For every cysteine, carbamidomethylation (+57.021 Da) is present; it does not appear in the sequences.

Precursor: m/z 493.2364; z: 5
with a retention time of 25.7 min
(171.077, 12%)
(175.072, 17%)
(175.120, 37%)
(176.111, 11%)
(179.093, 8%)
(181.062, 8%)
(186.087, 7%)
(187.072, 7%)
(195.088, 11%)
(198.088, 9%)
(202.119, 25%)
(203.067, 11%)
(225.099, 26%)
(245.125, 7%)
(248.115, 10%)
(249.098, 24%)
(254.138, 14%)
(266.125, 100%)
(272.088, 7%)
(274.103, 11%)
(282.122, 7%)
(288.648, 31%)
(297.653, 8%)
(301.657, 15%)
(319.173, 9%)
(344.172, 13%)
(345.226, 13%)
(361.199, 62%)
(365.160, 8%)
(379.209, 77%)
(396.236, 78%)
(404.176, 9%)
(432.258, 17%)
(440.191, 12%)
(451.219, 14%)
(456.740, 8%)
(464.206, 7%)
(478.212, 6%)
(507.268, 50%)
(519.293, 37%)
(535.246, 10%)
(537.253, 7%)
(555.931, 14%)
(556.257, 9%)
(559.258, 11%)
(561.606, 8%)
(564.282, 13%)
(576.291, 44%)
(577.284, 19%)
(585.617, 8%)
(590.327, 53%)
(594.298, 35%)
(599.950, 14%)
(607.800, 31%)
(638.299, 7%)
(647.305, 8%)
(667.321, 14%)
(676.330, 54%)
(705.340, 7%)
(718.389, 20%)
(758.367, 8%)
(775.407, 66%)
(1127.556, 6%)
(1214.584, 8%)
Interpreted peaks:
175.120 → y1
345.226 → y3
432.258 → y4
519.293 → y5
590.327 → y6
718.389 → y7
775.407 → y8
456.740 → y9²⁺
1127.556 → y12
564.282 → y12²⁺
1214.584 → y13
607.800 → y13²⁺
676.330 → y14²⁺
451.219 → y14³⁺
561.606 → y17³⁺
599.950 → y18³⁺
266.125 → b2
379.209 → b3
507.268 → b4
254.138 → b4²⁺
594.298 → b5
297.653 → b5²⁺
556.257 → b10²⁺
667.321 → y14-H2O²⁺
248.115 → b2-H2O
249.098 → b2-NH3
361.199 → b3-H2O
576.291 → b5-H2O
288.648 → b5-H2O²⁺
175.072 → SS internal
186.087 → GQ internal
187.072 → AD internal
195.088 → GH internal
203.067 → DS internal
225.099 → HS internal
245.125 → SR[Deamidated] internal
274.103 → SAD internal
282.122 → HSG internal
Matches: {"HQLQSADSSR[Deamidated]HSGTGHGQASSAVR": "probable, 85%"}
Molecular formula: C97H156N38O38 | Matched intensity: 74% | Bonds covered: 17 of 23 | Protein match: Filaggrin (FLG, P20930) | Residues: 712-735 | Species: Homo sapiens | Observed mass: 2461.146 Da

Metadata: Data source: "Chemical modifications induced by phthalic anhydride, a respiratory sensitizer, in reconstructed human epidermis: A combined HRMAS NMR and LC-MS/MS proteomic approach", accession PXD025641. Taxon: Homo sapiens. Recorded for this sample: material: reconstructed human epidermis; treatment: phthalic anhydride (13C). Peptides were produced with trypsin as the protease. MS instrument: Q Exactive HF.